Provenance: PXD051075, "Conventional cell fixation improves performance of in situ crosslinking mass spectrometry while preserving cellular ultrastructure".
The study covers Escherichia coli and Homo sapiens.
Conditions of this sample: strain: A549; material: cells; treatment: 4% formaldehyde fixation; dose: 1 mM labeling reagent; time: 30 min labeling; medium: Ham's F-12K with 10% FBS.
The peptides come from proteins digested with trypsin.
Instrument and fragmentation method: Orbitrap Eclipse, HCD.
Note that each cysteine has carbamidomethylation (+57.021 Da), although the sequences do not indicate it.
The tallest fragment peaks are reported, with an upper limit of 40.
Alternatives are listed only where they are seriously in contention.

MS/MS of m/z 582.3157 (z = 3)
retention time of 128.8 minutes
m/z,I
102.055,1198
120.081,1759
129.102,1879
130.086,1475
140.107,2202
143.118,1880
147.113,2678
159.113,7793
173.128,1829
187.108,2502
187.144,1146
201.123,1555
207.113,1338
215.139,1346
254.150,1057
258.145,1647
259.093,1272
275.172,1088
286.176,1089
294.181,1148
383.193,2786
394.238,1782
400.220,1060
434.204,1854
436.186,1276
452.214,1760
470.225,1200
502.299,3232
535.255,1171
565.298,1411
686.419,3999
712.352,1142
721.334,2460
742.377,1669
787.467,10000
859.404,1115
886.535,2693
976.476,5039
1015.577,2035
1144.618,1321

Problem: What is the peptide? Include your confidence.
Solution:
1. EGLTSIEEVTK(+56.03)NLQK (probable)

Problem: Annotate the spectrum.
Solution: a1 102.055, y1-H2O 129.102, y1-NH3 130.086, y1 147.113, SI-CO internal 173.128, LT-CO internal 187.144, SI internal 201.123, LT internal 215.139, y2-NH3 258.145, EE internal 259.093, y2 275.172, TK(+56.03) internal 286.176, b4-H2O 383.193, y6^2+ 394.238, TK(+56.03)N internal 400.220, b5-H2O 470.225, y4 502.299, y5 686.419, b7-H2O 712.352, y6 787.467, b8 859.404, y7 886.535, y8 1015.577, y9 1144.618

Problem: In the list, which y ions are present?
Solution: y1, y2, y4, y5, y6, y7, y8 and y9.

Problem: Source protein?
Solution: Plectin (PLEC, Q15149, Homo sapiens), residues 4050 to 4064.